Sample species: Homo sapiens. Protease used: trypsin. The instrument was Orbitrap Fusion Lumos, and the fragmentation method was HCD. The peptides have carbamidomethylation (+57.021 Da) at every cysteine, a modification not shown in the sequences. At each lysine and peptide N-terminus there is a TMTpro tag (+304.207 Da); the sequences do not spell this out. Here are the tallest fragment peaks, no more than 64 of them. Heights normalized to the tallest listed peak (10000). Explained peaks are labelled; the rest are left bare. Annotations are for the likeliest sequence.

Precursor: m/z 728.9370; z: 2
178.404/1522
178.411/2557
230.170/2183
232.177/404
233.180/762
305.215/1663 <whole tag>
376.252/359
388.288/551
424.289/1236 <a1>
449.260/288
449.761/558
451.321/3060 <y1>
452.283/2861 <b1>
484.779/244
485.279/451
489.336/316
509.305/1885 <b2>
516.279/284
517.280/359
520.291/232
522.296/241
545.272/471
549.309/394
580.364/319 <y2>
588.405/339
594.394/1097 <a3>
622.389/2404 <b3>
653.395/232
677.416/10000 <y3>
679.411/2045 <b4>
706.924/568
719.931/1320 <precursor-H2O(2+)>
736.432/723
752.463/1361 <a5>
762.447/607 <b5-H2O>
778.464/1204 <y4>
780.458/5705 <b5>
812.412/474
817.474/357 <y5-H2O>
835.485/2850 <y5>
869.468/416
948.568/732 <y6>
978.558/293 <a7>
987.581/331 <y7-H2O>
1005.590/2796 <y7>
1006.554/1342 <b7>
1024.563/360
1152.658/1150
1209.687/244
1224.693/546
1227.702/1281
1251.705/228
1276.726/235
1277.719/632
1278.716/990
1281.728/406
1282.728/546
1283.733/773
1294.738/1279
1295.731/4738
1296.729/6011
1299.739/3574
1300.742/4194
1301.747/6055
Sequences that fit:
1. FGLGTPEK [0.99]
Monoisotopic mass: 1455.8583 Da | From protein: F-actin-uncapping protein LRRC16A (CARMIL1, Q5VZK9) | Position in protein: 1224-1231